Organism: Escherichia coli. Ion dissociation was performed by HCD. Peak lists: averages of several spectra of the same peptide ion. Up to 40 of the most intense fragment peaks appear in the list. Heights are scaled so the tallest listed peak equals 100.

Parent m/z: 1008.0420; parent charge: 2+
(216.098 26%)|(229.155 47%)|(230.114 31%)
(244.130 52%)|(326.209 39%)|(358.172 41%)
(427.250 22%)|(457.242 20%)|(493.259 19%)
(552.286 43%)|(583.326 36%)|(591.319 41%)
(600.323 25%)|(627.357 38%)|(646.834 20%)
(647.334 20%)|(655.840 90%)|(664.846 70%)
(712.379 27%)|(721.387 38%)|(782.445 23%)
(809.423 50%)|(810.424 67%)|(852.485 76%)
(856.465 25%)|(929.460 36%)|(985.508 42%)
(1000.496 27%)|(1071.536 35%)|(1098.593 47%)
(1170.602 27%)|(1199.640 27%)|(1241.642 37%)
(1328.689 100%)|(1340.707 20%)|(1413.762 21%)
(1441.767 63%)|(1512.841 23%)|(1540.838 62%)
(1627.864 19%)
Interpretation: ARQASITQELTEIVSGAAAV
Certainty: 99%
Mods: none
Chemical formula: C85H147N25O31
Bonds covered: 9 of 19
Taxon: Escherichia coli
Order taken from the database: A1-I6, T7-Q8, G16-V20
Peak annotations: 216.10 is int. SGA, 230.11 is int. TQ, 244.13 is int. VSG, 457.24 is y(6)-H2O, 591.32 is b(11)-H2O 2+, 600.32 is b(11) 2+, 627.36 is b(6), 655.84 is b(12)-H2O 2+, 664.85 is b(12) 2+, 712.38 is b(13)-H2O 2+, 721.39 is b(13) 2+, 856.47 is b(8), 985.51 is b(9), 1098.59 is b(10), 1199.64 is b(11), 1328.69 is b(12), 1413.76 is a(13), 1441.77 is b(13), 1512.84 is a(14), 1540.84 is b(14), 1627.86 is b(15)